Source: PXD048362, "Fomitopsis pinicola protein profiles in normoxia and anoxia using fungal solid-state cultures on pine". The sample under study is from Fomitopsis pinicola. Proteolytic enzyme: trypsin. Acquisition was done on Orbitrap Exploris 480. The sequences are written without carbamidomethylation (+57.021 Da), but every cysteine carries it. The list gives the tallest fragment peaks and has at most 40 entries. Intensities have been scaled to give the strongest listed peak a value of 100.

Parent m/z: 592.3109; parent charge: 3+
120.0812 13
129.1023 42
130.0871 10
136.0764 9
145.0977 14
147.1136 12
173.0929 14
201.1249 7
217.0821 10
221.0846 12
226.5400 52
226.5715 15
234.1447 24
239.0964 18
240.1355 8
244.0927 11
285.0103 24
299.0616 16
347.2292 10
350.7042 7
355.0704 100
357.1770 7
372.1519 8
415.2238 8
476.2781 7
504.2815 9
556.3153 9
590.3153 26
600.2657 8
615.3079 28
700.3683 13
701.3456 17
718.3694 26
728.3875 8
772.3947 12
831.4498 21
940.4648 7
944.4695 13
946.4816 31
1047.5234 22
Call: ATKEGQITDLQNEISK
Probability correct: 99%
PTMs: none | Elemental formula: C74H127N21O29 | Precursor error: +0.0 ppm | Backbone bonds with an ion: 11 of 15 | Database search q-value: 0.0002 | Protein match: Uncharacterized protein (DAEQUDRAFT_768233, A0A165MWC7) | Measured neutral mass: 1773.911 Da | Residues the ladder does not order: A1-T2, K3-Q6
Peaks accounted for: y1-H2O at 129.10, y1-NH3 at 130.09, a2 at 145.10, y1 at 147.11, b2 at 173.09, internal IS at 201.12, internal TD at 217.08, y2 at 234.14, internal NE at 244.09, y3 at 347.23, internal DLQ at 357.18, internal QNE at 372.15, b8(2+) at 415.22, y4 at 476.28, y5 at 590.32, b6 at 615.31, y6-H2O at 700.37, y6-NH3 at 701.35, y6 at 718.37, b7 at 728.39, y7 at 831.45, b9 at 944.47, y8 at 946.48, y9 at 1047.52